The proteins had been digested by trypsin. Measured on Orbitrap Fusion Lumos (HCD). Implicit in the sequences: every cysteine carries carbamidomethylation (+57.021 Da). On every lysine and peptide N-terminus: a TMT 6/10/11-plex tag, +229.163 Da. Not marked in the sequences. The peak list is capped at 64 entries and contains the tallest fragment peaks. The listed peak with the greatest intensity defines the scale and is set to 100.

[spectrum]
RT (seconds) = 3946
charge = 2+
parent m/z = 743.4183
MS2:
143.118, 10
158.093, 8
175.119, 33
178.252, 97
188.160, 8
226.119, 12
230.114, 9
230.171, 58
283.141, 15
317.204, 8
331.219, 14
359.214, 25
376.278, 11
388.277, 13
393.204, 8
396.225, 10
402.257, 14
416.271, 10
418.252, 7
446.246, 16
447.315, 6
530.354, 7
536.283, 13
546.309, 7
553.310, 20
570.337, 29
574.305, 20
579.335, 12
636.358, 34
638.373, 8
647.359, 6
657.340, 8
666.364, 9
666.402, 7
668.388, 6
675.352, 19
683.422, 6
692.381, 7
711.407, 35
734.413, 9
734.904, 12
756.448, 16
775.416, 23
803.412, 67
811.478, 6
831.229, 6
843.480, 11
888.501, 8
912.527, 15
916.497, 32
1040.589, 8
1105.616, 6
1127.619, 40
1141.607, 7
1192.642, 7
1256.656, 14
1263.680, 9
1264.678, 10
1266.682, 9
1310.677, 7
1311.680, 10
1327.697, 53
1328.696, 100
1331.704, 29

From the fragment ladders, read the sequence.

Charge 2+ and m/z 743.4183 put the neutral mass of the precursor at 1484.822 Da.

y ladder (C-terminus first), start = water + proton (19.018):
y1 175.119: +156.101 = R
y(n) 570.337: +395.218 = unidentified residues
y(n) 683.422: +113.085 = L/I
y(n) 811.478: +128.056 = Q
y(n) 912.527: +101.049 = T
y(n) 1040.589: +128.062 = Q
y(n) 1127.619: +87.030 = S
MH+ minus the last y ion: 358.21 = E with the terminal +229.16

Start at 1.007 (a proton) and follow the b series from the N-terminus:
b1 359.214: +358.207 = E with the terminal +229.16
b2 446.246: +87.032 = S
b3 574.305: +128.059 = Q
b4 675.352: +101.047 = T
b5 803.412: +128.060 = Q
b6 916.497: +113.085 = L/I
b8 1141.607: +225.110 = a mass that would fit P + Q
Gap from the last b ion to MH+ - H2O: 326.21 = unidentified residues

Between the cleavages of b 1141.607 and y 175.119, by the precursor mass: 170.11 = a mass that would fit A + V, or G + L/I

That gives ESQTQL[225.110 Da][170.11 Da]R; these steps do not settle the rest. L stands for leucine or isoleucine, which have the same mass.

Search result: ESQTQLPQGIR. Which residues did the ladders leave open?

PQ accounts for the 225.110 gap (calc. 225.111).
GI accounts for the 170.11 gap (calc. 170.106).
Calculated mass 1484.815 Da; observed 1484.822 Da.

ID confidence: secure
Peak assignments:
- 175.12: y1 +R
- 570.34: y5
- 683.42: y6 +L
- 811.48: y7 +Q
- 912.53: y8 +T
- 1040.59: y9 +Q
- 1127.62: y10 +S
- 359.21: b1 +E
- 446.25: b2 +S
- 574.31: b3 +Q
- 675.35: b4 +T
- 803.41: b5 +Q
- 916.50: b6 +L
- 1141.61: b8 +PQ
- 158.09: y1-NH3
- 553.31: y5-NH3
- 666.40: y6-NH3
- 657.34: b4-H2O
- 331.22: a1
- 418.25: a2
- 546.31: a3
- 647.36: a4
- 775.42: a5
- 888.50: a6
- 734.41: precursor-H2O++
- 734.90: precursor-NH3++
- 283.14: int. PQG
- 396.23: int. LPQG
- 230.17: cleaved tag